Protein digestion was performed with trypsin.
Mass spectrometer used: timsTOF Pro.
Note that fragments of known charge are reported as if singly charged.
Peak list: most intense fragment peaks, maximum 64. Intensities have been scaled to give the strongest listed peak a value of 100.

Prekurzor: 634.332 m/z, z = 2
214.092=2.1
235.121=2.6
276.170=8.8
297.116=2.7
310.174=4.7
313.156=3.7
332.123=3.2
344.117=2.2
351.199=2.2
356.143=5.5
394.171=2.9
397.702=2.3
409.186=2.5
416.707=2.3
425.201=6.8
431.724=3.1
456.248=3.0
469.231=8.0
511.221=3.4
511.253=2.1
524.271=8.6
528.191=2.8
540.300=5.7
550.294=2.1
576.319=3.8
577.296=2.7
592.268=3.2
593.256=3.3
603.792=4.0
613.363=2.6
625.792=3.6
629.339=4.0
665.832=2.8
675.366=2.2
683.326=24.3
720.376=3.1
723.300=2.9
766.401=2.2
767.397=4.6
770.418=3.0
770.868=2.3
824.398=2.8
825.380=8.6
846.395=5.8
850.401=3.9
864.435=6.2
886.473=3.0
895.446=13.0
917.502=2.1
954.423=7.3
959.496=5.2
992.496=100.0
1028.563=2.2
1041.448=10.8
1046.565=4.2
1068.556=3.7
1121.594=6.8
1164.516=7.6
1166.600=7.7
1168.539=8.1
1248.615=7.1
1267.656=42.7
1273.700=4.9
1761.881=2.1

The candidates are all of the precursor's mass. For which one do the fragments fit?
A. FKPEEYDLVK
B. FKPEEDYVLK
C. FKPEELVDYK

FKPEELVDYK, listed as C.

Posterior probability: 99%
Peaks accounted for: 992.496 = y8; 1267.656 = parent; 683.326 = internal-PEELVD; 895.446 = y7; 276.170 = b2; 524.271 = y4; 469.231 = internal-PEEL; 425.201 = y3; 356.143 = internal-PEE; 310.174 = y2; 766.401 = y6